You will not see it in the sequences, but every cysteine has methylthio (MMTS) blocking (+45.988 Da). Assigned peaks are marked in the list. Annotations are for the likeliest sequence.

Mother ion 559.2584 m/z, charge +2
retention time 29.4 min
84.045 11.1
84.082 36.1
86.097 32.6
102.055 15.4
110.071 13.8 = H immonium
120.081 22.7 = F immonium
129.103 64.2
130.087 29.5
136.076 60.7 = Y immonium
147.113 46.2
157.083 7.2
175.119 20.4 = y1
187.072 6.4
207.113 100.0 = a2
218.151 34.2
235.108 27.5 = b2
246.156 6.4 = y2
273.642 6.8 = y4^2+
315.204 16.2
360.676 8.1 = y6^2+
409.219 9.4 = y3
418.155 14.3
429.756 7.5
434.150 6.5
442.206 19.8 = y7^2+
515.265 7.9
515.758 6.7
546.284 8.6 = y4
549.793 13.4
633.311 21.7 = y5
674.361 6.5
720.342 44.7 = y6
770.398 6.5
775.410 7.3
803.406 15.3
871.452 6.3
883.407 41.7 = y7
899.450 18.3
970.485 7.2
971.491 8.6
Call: SFYSSHYAR
Certainty: 99%
Elemental formula: C51H68N14O15; Error: +3.0 ppm; Matched intensity: 49%

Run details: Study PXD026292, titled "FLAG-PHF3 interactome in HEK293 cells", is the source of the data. The sample derives from Homo sapiens. Sample conditions: strain: HEK293T; material: cells (anti-FLAG immunoprecipitate); time: 48 h after transfection; extract: glycine eluate, trypsin digest. The digest was prepared with trypsin. Which instrument and fragmentation? Q Exactive and HCD.